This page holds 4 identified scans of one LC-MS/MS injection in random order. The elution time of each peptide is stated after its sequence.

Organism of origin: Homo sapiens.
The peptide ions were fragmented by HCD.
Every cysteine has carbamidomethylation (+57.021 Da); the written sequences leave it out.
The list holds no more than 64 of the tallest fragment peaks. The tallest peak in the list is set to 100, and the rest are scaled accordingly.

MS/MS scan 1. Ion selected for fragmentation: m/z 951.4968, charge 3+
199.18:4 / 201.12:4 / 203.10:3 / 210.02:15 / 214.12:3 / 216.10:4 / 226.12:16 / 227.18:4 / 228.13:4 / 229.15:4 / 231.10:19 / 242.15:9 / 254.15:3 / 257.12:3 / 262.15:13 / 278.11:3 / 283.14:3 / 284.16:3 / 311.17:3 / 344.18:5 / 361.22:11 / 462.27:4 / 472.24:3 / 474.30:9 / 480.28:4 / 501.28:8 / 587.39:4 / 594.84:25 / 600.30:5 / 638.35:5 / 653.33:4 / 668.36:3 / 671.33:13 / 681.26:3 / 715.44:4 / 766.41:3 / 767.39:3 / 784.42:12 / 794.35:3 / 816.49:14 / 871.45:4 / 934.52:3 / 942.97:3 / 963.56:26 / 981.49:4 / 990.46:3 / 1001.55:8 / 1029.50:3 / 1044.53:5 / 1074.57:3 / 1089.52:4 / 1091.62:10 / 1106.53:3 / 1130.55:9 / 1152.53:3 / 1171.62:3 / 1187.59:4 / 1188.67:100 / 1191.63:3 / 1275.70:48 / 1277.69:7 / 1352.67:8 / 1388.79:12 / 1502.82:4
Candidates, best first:
1. TELQQALSQMGYNLSPQFTQLLVSR (prob. 90%)
Annotation:
m/z 262.15: y2
m/z 361.22: y3
m/z 474.30: y4
m/z 587.39: y5
m/z 715.44: y6
m/z 816.49: y7
m/z 963.56: y8
m/z 1091.62: y9
m/z 1188.67: y10
m/z 594.84: y10^2
m/z 1275.70: y11
m/z 638.35: y11^2
m/z 1388.79: y12
m/z 1502.82: y13
m/z 231.10: b2
m/z 344.18: b3
m/z 472.24: b4
m/z 600.30: b5
m/z 671.33: b6
m/z 784.42: b7
m/z 871.45: b8
m/z 1130.55: b10
m/z 1187.59: b11
m/z 653.33: b6-H2O
m/z 766.41: b7-H2O
m/z 767.39: b7-NH3
m/z 981.49: b9-H2O
m/z 203.10: a2
m/z 199.18: LL-CO internal
m/z 201.12: LS internal
m/z 216.10: SQ internal
m/z 226.12: PQ internal
m/z 227.18: LL internal
m/z 228.13: NL internal
m/z 242.15: LQ internal
m/z 257.12: QQ internal
m/z 278.11: YN internal
RT: 109.4 min

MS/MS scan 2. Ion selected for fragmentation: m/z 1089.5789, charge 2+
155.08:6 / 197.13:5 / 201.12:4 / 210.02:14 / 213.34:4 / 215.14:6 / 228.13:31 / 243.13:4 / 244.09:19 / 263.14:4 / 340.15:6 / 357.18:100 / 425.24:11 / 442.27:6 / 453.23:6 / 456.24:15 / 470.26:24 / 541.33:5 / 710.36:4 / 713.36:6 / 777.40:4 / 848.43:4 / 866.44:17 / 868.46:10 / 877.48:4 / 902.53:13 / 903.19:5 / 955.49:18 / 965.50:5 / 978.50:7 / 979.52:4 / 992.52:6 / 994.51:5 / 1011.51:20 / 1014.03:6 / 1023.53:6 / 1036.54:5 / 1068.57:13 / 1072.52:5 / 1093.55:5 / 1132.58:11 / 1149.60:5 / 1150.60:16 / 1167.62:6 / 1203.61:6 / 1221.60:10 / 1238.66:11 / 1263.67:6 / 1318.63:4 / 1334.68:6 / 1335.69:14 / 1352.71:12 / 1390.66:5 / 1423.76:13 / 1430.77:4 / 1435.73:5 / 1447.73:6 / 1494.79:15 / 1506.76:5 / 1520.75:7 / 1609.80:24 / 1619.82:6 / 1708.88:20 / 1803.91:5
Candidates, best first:
1. LNEIVDAANAVISHIDQTALA (prob. 99%)
Annotation:
m/z 868.46: y8
m/z 955.49: y9
m/z 1068.57: y10
m/z 1167.62: y11
m/z 1238.66: y12
m/z 1352.71: y13
m/z 1423.76: y14
m/z 1494.79: y15
m/z 1609.80: y16
m/z 1708.88: y17
m/z 228.13: b2
m/z 357.18: b3
m/z 470.26: b4
m/z 1011.51: b10
m/z 1447.73: b14
m/z 1803.91: b17
m/z 1149.60: y11-H2O
m/z 1150.60: y11-NH3
m/z 1334.68: y13-H2O
m/z 1335.69: y13-NH3
m/z 340.15: b3-NH3
m/z 453.23: b4-NH3
m/z 1093.55: b11-NH3
m/z 1036.54: b20-NH3^2
m/z 442.27: a4
m/z 201.12: IS internal
m/z 215.14: EI-CO internal
m/z 243.13: EI internal
m/z 244.09: NE internal
m/z 456.24: NEIV internal
RT: 112.1 min

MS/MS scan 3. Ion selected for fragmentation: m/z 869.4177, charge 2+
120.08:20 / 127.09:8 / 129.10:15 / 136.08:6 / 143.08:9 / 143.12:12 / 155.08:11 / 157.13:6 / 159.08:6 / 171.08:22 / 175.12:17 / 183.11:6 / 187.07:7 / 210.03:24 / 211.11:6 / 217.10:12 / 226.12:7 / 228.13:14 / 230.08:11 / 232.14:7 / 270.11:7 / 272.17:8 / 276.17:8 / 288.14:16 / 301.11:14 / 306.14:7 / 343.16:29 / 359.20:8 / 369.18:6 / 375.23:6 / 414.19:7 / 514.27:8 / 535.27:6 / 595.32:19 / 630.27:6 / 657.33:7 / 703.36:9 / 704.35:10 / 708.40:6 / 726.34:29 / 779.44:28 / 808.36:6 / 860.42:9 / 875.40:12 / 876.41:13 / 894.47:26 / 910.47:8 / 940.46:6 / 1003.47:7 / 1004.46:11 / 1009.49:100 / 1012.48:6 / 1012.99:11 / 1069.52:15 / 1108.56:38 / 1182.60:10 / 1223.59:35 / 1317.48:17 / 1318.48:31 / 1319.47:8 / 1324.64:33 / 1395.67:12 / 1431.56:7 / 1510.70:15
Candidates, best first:
1. INDATDVN[+0.9840]DALGYVTR (prob. 99%)
Annotation:
m/z 175.12: y1
m/z 276.17: y2
m/z 375.23: y3
m/z 595.32: y5
m/z 708.40: y6
m/z 779.44: y7
m/z 894.47: y8
m/z 1009.49: y9
m/z 1108.56: y10
m/z 1223.59: y11
m/z 1324.64: y12
m/z 1395.67: y13
m/z 1510.70: y14
m/z 228.13: b2
m/z 343.16: b3
m/z 630.27: b6
m/z 211.11: b2-NH3
m/z 159.08: DA-CO internal
m/z 187.07: DA internal
m/z 230.08: ND internal
m/z 301.11: NDA internal
m/z 136.08: immonium Y
RT: 64.7 min

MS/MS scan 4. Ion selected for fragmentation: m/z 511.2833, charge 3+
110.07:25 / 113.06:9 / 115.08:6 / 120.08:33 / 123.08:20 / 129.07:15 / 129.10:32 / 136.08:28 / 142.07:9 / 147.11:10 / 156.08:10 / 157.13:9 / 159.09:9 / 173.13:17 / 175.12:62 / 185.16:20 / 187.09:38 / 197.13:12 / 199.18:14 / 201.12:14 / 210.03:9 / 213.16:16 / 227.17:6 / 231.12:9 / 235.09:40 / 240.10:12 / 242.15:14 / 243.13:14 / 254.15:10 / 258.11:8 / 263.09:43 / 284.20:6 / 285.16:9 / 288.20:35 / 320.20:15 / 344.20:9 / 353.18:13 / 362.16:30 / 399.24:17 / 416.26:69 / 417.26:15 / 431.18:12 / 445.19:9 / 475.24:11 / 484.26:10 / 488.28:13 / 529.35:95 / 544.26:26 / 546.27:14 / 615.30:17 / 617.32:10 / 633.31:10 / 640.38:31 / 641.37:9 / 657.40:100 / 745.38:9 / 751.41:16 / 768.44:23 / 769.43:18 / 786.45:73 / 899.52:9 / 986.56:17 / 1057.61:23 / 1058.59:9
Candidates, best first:
1. MMVLASLEQLQIR (prob. 99%)
Annotation:
m/z 175.12: y1
m/z 288.20: y2
m/z 416.26: y3
m/z 529.35: y4
m/z 657.40: y5
m/z 786.45: y6
m/z 899.52: y7
m/z 986.56: y8
m/z 1057.61: y9
m/z 263.09: b2
m/z 362.16: b3
m/z 475.24: b4
m/z 546.27: b5
m/z 633.31: b6
m/z 399.24: y3-NH3
m/z 640.38: y5-NH3
m/z 768.44: y6-H2O
m/z 769.43: y6-NH3
m/z 615.30: b6-H2O
m/z 235.09: a2
m/z 173.13: SL-CO internal
m/z 185.16: VL-CO internal
m/z 201.12: SL internal
m/z 213.16: VL internal
m/z 231.12: MV internal
m/z 240.10: EQ-H2O internal
m/z 242.15: QL internal
m/z 243.13: LE internal
m/z 258.11: EQ internal
m/z 284.20: VLA internal
m/z 344.20: MVL internal
RT: 93.1 min